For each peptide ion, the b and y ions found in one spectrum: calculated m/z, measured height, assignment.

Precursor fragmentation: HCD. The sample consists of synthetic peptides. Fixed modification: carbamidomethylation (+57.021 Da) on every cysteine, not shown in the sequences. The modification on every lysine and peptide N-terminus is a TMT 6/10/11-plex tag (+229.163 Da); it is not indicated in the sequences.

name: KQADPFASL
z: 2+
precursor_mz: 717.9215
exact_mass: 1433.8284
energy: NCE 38
Mz: [132.1019,219.1339,451.2790,499.8054,534.2922,573.3396,587.4281,608.8582,652.3741,715.4867,786.5238,901.5507]
rel_int: [1,3,100,11,2,19,2,10,3,2,1,7]
ion: ["y1","y2","b4(2+)","b5(2+)","y5","b6(2+)","b1","b7(2+)","b8(2+)","b2","b3","b4"]

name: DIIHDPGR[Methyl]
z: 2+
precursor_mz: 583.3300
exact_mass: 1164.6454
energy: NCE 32
Mz: [189.1346,343.2088,345.1971,412.2292,458.2812,571.3653,595.2947,708.4242,821.4628,823.4511]
rel_int: [6,100,5,1,5,7,1,3,1,51]
ion: ["y1","y3","b1","b5(2+)","b2","b3","y5","b4","y7","b5"]

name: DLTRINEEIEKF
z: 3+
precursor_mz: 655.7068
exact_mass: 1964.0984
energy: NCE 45
Mz: [166.0863,345.1971,358.2186,458.2812,471.7821,523.3442,536.3034,559.3289,600.8247,652.3867,657.3668,715.4300,721.8881,765.4708,810.9615,894.5134,942.5570,1023.5560,1071.5996,1137.5989,1200.6422,1250.6830,1442.7688]
rel_int: [6,100,22,66,9,51,20,37,51,39,11,5,13,23,9,12,6,5,7,4,12,5,5]
ion: ["y1","b1","b4(2+)","b2","b6(2+)","y2","b7(2+)","b3","b8(2+)","y3","b9(2+)","b4","b10(2+)","y4","y11(2+)","y5","b6","y6","b7","y7","b8","y8","b10"]

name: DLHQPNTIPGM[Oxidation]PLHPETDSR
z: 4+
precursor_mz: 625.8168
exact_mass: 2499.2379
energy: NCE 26
Mz: [262.1510,298.1737,345.1971,362.2030,421.1936,458.2812,467.7508,518.2747,526.2620,574.8167,593.2894,595.3401,599.6487,628.2904,635.9756,676.8168,704.3210,719.3566,723.3987,725.3715,733.3588,747.0387,783.8827,841.3799,889.4305]
rel_int: [55,3,3,55,3,3,10,21,3,24,41,28,7,3,3,100,24,3,38,7,7,28,7,10,24]
ion: ["y2","b3(2+)","b1","b4(2+)","y7(2+)","b2","b6(2+)","b7(2+)","y9(2+)","b8(2+)","y16(3+)","b3","b14(3+)","y11(2+)","y17(3+)","y12(2+)","y6","y19(3+)","b4","b11(2+)","y13(2+)","b18(3+)","y14(2+)","y7","y16(2+)"]

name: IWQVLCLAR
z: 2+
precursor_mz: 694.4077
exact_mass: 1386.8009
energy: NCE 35
Mz: [175.1190,246.1561,343.2543,359.2401,519.2708,529.3336,632.3549,657.3922,731.4233,756.4606,859.4818,869.5446,1029.5753,1045.5612,1142.6593,1213.6964]
rel_int: [55,6,100,8,11,24,18,34,19,44,27,28,21,82,10,11]
ion: ["y1","y2","b1","y3","y4","b2","y5","b3","y6","b4","y7","b5","b6","y8","b7","b8"]

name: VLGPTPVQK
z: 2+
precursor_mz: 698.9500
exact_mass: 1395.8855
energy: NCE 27
Mz: [329.2386,350.7314,376.2757,442.3227,449.7816,478.2923,499.3441,504.3343,534.8344,603.4027,697.4446,700.4555,801.5032,893.5658,898.5559,955.5774,1021.6243,1068.6615]
rel_int: [100,3,26,92,3,5,55,17,25,3,31,52,3,9,40,57,8,50]
ion: ["b1","y4(2+)","y1","b2","y6(2+)","y7(2+)","b3","y2","y8(2+)","y3","b5","y4","y5","b7","y6","y7","b8","y8"]

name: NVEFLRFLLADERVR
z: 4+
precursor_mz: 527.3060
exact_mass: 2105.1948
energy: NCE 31
Mz: [175.1190,215.6479,280.1692,443.2816,512.2999,559.8195,572.3242,624.8687,774.4428]
rel_int: [2,3,100,1,4,2,2,1,25]
ion: ["y1","y3(2+)","y4(2+)","b2","y12(3+)","y9(2+)","b3","b8(2+)","b11(2+)"]

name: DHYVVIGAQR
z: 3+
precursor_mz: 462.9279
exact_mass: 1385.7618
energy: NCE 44
Mz: [175.1190,241.6317,303.1775,323.1633,345.1971,372.6975,374.2146,431.2361,453.2638,482.2561,544.3202,643.3886,645.3194,742.4570,744.3878]
rel_int: [22,16,3,9,69,1,3,25,1,100,17,12,12,3,2]
ion: ["y1","b2(2+)","y2","b3(2+)","b1","b4(2+)","y3","y4","y8(2+)","b2","y5","y6","b3","y7","b4"]

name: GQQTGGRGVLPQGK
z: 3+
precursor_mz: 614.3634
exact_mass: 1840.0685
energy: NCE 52
Mz: [287.1917,329.7079,376.2757,415.2502,433.2972,457.7539,486.2646,535.7988,543.3088,561.3558,644.3565,658.4086,701.3780,758.3994,771.4926,914.5005]
rel_int: [71,6,44,77,100,18,17,8,59,45,30,69,24,26,9,5]
ion: ["b1","y4(2+)","y1","b2","y2","b7(2+)","b8(2+)","b9(2+)","b3","y3","b4","y4","b5","b6","y5","b7"]

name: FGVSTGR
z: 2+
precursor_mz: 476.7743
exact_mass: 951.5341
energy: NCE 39
Mz: [175.1190,232.1404,333.1881,377.2386,420.2201,434.2601,519.2885,533.3285,576.3100,620.3605,721.4082]
rel_int: [100,16,11,37,21,68,11,95,74,74,26]
ion: ["y1","y2","y3","b1","y4","b2","y5","b3","y6","b4","b5"]

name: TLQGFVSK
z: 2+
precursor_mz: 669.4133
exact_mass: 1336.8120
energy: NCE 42
Mz: [331.2179,376.2757,444.3019,463.3078,562.3762,572.3605,629.3820,709.4446,766.4661,776.4504,875.5188,894.5247,962.5508,1007.6087]
rel_int: [100,38,44,62,24,34,30,9,26,29,11,9,4,8]
ion: ["b1","y1","b2","y2","y3","b3","b4","y4","y5","b5","b6","y6","b7","y7"]